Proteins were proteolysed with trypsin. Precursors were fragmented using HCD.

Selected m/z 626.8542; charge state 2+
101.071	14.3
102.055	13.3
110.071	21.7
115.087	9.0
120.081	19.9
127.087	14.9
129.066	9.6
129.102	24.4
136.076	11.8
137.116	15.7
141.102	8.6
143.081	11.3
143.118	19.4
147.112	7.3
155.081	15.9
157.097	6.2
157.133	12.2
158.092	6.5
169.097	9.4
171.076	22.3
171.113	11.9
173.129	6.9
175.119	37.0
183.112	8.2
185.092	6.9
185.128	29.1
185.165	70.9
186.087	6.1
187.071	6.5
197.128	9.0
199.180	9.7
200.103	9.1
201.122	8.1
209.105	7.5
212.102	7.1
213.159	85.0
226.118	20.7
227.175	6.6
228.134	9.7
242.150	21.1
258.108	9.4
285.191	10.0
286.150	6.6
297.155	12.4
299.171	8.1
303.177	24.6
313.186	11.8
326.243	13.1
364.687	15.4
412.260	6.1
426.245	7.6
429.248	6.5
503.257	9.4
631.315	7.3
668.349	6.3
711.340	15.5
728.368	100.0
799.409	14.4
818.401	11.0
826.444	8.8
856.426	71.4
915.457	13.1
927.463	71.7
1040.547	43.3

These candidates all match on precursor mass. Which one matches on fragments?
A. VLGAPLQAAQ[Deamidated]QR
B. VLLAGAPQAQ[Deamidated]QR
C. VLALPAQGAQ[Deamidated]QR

VLLAGAPQAQ[Deamidated]QR, choice B.

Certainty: strong, 95%
Peak assignments: y6 = 728.368, b2 = 213.159, y9 = 927.463, y8 = 856.426, a2 = 185.165, y10 = 1040.547, y1 = 175.119, int LA = 185.128, y2 = 303.177, int LAG = 242.150, int PQ = 226.118, y6-NH3 = 711.340, y6++ = 364.687, y7 = 799.409, immonium Q = 101.071, b3 = 326.243, int APQ = 297.155, int LA-CO = 157.133, int LAGA = 313.186, int LL-CO = 199.180, int AG = 129.066, int AP = 169.097, int Q[Deamidated]Q = 258.108, y4 = 503.257, int QA = 200.103, int AP-CO = 141.102, y5 = 631.315, int LL = 227.175, y2-NH3 = 286.150, y1-NH3 = 158.092